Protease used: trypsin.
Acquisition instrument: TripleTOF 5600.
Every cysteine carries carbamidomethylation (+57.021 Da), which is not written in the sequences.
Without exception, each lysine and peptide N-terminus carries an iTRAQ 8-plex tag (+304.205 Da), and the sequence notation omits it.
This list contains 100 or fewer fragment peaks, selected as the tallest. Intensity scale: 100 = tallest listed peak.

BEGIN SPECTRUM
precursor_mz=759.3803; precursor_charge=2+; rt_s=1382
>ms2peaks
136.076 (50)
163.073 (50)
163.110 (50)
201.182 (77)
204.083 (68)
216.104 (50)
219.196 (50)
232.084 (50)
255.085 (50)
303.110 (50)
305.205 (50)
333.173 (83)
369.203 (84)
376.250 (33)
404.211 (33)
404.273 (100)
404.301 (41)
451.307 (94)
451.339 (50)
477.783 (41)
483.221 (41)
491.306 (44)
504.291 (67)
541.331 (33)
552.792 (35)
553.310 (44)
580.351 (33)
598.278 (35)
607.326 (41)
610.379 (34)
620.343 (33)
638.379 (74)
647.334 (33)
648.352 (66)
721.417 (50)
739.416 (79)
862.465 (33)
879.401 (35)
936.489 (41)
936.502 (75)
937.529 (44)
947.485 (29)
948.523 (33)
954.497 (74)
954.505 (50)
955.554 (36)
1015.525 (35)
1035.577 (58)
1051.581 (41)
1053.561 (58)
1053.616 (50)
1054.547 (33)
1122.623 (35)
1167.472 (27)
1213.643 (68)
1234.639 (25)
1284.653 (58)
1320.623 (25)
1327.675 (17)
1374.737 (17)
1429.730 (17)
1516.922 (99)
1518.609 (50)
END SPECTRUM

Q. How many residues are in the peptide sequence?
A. A total of 12 residues.

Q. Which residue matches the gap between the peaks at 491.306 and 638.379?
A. The gap comes to 147.073. The residue that fits is phenylalanine (F), residue mass 147.068.

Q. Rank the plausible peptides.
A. VSFTNTVCAASG (prob. 0.99)

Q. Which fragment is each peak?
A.
163.07  y2 +SG
404.27  b1 +V
491.31  b2 +S
638.38  b3 +F
739.42  b4 +T
954.51  b6 +NT
1053.56  b7 +V
1213.64  b8 +C
1284.65  b9 +A
721.42  b4-H2O
936.50  b6-H2O
1035.58  b7-H2O
610.38  a3
303.11  int CAA

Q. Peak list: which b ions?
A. b1, b2, b3, b4, b6, b7, b8 and b9.

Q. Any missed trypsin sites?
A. None were missed.

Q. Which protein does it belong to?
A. Peptidase A1 domain-containing protein (Ahy_B01g052243, A0A445ANX3), residues 458 to 469.